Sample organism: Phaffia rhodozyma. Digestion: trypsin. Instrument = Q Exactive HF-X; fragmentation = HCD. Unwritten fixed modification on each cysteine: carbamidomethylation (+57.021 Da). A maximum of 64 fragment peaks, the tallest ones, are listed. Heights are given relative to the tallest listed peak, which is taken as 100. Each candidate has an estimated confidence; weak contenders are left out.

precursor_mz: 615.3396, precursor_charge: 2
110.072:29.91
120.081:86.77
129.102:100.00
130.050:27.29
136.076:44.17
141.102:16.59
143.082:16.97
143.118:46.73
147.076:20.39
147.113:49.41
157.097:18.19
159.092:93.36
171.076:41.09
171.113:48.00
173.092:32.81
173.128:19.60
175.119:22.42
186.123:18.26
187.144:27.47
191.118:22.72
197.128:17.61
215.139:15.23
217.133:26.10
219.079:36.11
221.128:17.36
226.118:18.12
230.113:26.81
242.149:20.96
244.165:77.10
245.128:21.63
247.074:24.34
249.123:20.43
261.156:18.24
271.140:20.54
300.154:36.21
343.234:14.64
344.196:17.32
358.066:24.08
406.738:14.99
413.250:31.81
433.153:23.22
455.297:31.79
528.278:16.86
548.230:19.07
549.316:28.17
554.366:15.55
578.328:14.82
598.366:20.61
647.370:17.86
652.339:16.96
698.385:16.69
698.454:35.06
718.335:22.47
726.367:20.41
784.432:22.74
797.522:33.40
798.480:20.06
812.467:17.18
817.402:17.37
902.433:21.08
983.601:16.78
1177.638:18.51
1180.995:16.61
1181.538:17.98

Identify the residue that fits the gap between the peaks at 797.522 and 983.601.
A gap of 186.079 fits tryptophan (W), residue mass 186.079.

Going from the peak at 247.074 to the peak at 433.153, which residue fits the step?
It works out to 186.079, which fits tryptophan (W) (residue mass 186.079).

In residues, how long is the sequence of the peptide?
A total of 9 residues.

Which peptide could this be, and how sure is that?
- DMWVK(+114.04)IVPK | 99%

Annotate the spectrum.
  129.102 y1-H2O
  147.113 y1
  159.092 imm(W)
  219.079 a2
  244.165 y2
  247.074 b2
  343.234 y3
  433.153 b3
  455.297 int VK(+114.04)I
  549.316 y8-NH3++
  554.366 int VK(+114.04)IV
  698.454 y5
  797.522 y6
  983.601 y7

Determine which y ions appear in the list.
y1, y2, y3, y5, y6 and y7.

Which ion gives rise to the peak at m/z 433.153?
That's b3 at m/z 433.153, in other words the first 3 residues (DMW), charge 1+.

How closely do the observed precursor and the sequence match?
Computed m/z 615.3392, giving +0.7 ppm error.

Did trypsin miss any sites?
No site was missed.